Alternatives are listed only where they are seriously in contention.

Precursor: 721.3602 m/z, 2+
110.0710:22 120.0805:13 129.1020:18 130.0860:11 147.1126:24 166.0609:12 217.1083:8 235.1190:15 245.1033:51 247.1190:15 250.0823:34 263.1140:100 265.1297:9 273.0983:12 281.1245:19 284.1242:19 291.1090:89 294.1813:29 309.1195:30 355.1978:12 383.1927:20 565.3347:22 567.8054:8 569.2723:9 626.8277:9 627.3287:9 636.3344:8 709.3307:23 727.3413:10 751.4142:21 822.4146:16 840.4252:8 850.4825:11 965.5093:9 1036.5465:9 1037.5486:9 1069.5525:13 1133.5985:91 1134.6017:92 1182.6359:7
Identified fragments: 110.0710 is imm(H), 120.0805 is imm(F), 129.1020 is y1-H2O, 130.0860 is y1-NH3, 147.1126 is y1, 235.1190 is internal HP, 281.1245 is a2, 284.1242 is internal PAD, 291.1090 is b2-H2O, 294.1813 is y2, 309.1195 is b2, 383.1927 is internal PADV, 565.3347 is y5, 569.2723 is internal PADVW, 626.8277 is y11-H2O(2+), 627.3287 is y11-H2O(2+) iso1, 751.4142 is y6, 850.4825 is y7, 965.5093 is y8, 1036.5465 is y9, 1037.5486 is y9 iso1, 1133.5985 is y10, 1134.6017 is y10 iso1
Shortlist:
- [Acetyl]-EHPADVWGTIFK - leaning, 80%
Neutral mass: 1440.706 Da

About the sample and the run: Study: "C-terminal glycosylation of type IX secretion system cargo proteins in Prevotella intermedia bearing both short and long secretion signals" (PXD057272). The analysed material came from Prevotella intermedia ATCC 25611 = DSM 20706. Experimental condition: strain: ATCC 25611; medium: brain-heart infusion and tryptic soy broth with hemin, vitamin K and cysteine; time: 24 h growth. The digestion used trypsin. Instrument: Orbitrap Fusion Lumos.